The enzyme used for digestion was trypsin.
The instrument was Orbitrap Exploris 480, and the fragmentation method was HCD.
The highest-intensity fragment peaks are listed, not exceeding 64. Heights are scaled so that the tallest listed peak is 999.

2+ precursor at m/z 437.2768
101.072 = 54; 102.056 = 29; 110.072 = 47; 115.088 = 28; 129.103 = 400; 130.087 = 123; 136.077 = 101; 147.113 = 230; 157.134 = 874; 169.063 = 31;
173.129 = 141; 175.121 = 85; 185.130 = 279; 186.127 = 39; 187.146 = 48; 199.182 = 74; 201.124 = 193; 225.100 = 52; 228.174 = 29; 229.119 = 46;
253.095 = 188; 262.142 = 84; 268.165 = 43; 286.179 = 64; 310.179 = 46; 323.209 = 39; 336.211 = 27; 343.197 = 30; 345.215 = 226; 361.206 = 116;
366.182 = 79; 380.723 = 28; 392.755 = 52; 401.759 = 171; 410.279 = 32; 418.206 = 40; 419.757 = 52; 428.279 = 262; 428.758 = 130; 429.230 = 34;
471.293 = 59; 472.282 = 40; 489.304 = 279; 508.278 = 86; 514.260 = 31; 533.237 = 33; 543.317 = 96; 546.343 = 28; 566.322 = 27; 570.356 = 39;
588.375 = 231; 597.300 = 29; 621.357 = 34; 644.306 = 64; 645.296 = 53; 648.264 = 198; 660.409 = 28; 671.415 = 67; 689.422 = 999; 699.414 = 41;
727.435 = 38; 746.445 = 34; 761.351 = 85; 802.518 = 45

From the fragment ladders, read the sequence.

Precursor (2+) at m/z 437.2768: neutral mass 872.539 Da.

y series, C-terminal end first, starting from the mass of water plus a proton (19.018):
y1 147.113: +128.095 = K
y2 262.142: +115.029 = D
y3 361.206: +99.064 = V
y4 489.304: +128.098 = K
y5 588.375: +99.071 = V
y6 689.422: +101.047 = T
y7 802.518: +113.096 = L/I
From the final y ion to the whole peptide (MH+): 71.03 = A

The b series goes from the N-terminus, and its starting value is a proton (1.007):
b2 185.130: +184.123 = possibly A + L/I (order not shown)
b3 286.179: +101.049 = T
b(n) 727.435: +441.256 = a stretch of undetermined residues
What remains between the final b ion and the whole peptide (MH+, less water)? 128.10 = K

The matched peptide reads ALTVKVDK and has a calculated mass of 872.533 Da. The mass differences alone cannot distinguish L from I.

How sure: 99%
Marked peaks:
ion	m/z
y1	147.113
y2	262.142
y3	361.206
y4	489.304
y5	588.375
y6	689.422
y6^2	345.215
y7	802.518
y7^2	401.759
b2	185.130
b3	286.179
b7	727.435
y1-H2O	129.103
y1-NH3	130.087
y3-H2O	343.197
y4-H2O	471.293
y4-NH3	472.282
y5-H2O	570.356
y6-H2O	671.415
y6-H2O^2	336.211
y7-H2O^2	392.755
b3-H2O	268.165
a2	157.134
precursor-NH3^2	428.758
internal TV-CO	173.129
internal TV	201.124
internal VK	228.174